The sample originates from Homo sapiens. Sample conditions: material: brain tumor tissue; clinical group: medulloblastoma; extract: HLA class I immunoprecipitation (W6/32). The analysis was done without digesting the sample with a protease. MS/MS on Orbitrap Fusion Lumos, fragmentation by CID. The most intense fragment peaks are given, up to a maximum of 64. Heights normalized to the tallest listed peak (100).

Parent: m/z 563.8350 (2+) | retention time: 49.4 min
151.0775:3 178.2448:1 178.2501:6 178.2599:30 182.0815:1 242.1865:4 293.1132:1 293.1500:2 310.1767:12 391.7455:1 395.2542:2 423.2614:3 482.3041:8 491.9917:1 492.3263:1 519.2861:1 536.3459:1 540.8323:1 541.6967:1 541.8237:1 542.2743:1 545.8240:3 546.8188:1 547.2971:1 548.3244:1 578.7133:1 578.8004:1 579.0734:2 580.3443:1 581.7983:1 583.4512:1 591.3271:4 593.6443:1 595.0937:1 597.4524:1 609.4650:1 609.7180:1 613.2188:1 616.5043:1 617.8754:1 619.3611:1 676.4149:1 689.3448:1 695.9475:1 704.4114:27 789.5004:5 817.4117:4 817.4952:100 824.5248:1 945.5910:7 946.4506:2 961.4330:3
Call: GRYTILIKY
P(correct): 65%
Other candidates: RITGYIIKY [20%]
More than one sequence is compatible with the scan.
Assigned peaks (top candidate):
m/z 182.0815: y1
m/z 242.1865: int IK
m/z 293.1500: y2-NH3
m/z 310.1767: y2
m/z 423.2614: y3
m/z 536.3459: y4
m/z 591.3271: b5
m/z 676.4149: a6
m/z 704.4114: b6
m/z 789.5004: a7
m/z 817.4952: b7
m/z 945.5910: b8